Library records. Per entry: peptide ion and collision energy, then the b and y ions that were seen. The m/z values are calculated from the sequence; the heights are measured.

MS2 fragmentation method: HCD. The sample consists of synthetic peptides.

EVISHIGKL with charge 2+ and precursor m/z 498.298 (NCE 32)
[132.102,207] = y1
[229.118,547] = b2
[260.197,151] = y2
[284.184,151] = y5(2+)
[317.218,377] = y3
[327.700,283] = y6(2+)
[342.202,38] = b3
[384.242,245] = y7(2+)
[430.302,396] = y4
[432.751,170] = b8(2+)
[433.777,75] = y8(2+)
[566.293,94] = b5
[567.361,358] = y5
[654.393,999] = y6
[679.377,57] = b6
[736.399,38] = b7
[767.477,942] = y7
[864.494,132] = b8
[866.546,57] = y8

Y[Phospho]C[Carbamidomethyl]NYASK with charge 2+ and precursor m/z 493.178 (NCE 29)
[147.113,509] = y1
[234.145,789] = y2
[305.182,519] = y3
[371.663,70] = y6(2+)
[404.068,569] = b2
[468.245,380] = y4
[582.288,999] = y5
[681.174,240] = b4
[742.319,460] = y6

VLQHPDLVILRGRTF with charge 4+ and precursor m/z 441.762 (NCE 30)
[166.086,110] = y1
[213.160,30] = b2
[429.591,70] = y11(3+)
[475.277,250] = y12(3+)
[481.301,20] = y8(2+)
[537.843,150] = y9(2+)
[555.658,110] = y14(3+)
[575.330,20] = b5
[595.356,80] = y10(2+)
[643.883,999] = y11(2+)
[712.412,250] = y12(2+)
[776.441,10] = y13(2+)

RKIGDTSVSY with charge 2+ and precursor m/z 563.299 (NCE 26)
[182.081,280] = y1
[269.113,949] = y2
[285.203,20] = b2
[336.195,10] = b6(2+)
[368.182,50] = y3
[379.711,150] = b7(2+)
[398.287,50] = b3
[429.246,539] = b8(2+)
[455.309,20] = b4
[472.762,549] = b9(2+)
[556.261,40] = y5
[570.336,170] = b5
[671.383,80] = b6
[758.416,240] = b7
[857.484,999] = b8
[944.516,180] = b9

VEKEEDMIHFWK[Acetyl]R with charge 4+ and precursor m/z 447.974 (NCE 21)
[229.118,40] = b2
[308.153,10] = b5(2+)
[339.690,70] = y4(2+)
[345.224,20] = y2
[365.666,20] = b6(2+)
[371.174,30] = b9(3+)
[408.219,70] = y5(2+)
[464.761,50] = y6(2+)
[520.926,370] = y11(3+)
[530.281,80] = y7(2+)
[531.304,70] = y3
[556.258,60] = b9(2+)
[563.940,999] = y12(3+)
[587.795,80] = y8(2+)
[652.316,40] = y9(2+)
[678.372,70] = y4
[716.838,130] = y10(2+)
[815.431,20] = y5
[974.450,10] = b8

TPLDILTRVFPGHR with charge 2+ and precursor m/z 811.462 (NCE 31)
[175.119,410] = y1
[199.108,20] = b2
[312.178,30] = y2
[427.219,90] = b4
[466.252,140] = y4
[540.303,50] = b5
[598.357,999] = y10(2+)
[613.320,70] = y5
[653.387,20] = b6
[655.877,50] = b12(2+)
[712.389,80] = y6
[760.938,50] = y13(2+)
[910.536,30] = b8
[1009.604,30] = b9
[1156.672,120] = b10
[1310.733,40] = y11
[1447.806,190] = b13

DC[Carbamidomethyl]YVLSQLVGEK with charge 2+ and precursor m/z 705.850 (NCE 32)
[147.113,100] = y1
[276.065,999] = b2
[276.155,20] = y2
[333.177,380] = y3
[432.245,240] = y4
[439.128,569] = b3
[538.197,130] = b4
[545.329,140] = y5
[651.281,40] = b5
[673.388,90] = y6
[760.420,559] = y7
[873.504,799] = y8
[972.572,430] = y9
[979.455,10] = b8
[1135.636,280] = y10

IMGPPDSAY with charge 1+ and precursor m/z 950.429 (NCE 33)
[182.081,20] = y1
[245.132,50] = b2
[302.153,100] = b3
[340.150,10] = y3
[399.206,30] = b4
[552.230,200] = y5
[611.286,10] = b6
[649.283,999] = y6
[698.318,20] = b7
[706.304,170] = y7
[769.355,30] = b8
[837.345,20] = y8

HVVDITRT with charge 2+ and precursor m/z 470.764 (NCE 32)
[120.066,20] = y1
[237.135,450] = b2
[336.203,30] = b3
[377.214,20] = y3
[411.235,20] = b7(2+)
[451.230,40] = b4
[490.298,310] = y4
[564.314,20] = b5
[605.325,170] = y5
[704.394,999] = y6
[803.462,420] = y7

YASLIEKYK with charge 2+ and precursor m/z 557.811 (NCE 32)
[147.113,160] = y1
[235.108,619] = b2
[310.176,180] = y2
[322.140,230] = b3
[340.703,30] = y5(2+)
[397.245,50] = y6(2+)
[435.224,40] = b4
[438.271,210] = y3
[440.761,210] = y7(2+)
[476.279,120] = y8(2+)
[567.314,330] = y4
[677.350,20] = b6
[680.398,509] = y5
[793.482,200] = y6
[805.445,50] = b7
[880.514,999] = y7
[951.551,340] = y8
[968.509,30] = b8

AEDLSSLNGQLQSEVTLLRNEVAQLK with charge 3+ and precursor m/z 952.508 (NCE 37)
[147.113,100] = y1
[201.087,400] = b2
[260.197,190] = y2
[316.114,999] = b3
[388.255,80] = y3
[429.198,80] = b4
[459.293,170] = y4
[516.230,40] = b5
[535.819,10] = y9(2+)
[558.361,60] = y5
[603.262,20] = b6
[642.885,30] = y11(2+)
[692.420,40] = y12(2+)
[756.941,20] = y13(2+)
[800.457,80] = y14(2+)
[801.446,50] = y7
[864.486,70] = y15(2+)
[921.028,100] = y16(2+)
[957.548,90] = y8
[985.057,40] = y17(2+)
[1013.568,150] = y18(2+)
[1070.590,160] = y19(2+)
[1127.132,40] = y20(2+)
[1170.648,50] = y21(2+)
[1183.716,70] = y10
[1214.164,60] = y22(2+)
[1284.763,180] = y11
[1383.832,90] = y12
[1512.874,50] = y13
[1599.906,160] = y14
[1727.965,90] = y15
[1841.049,40] = y16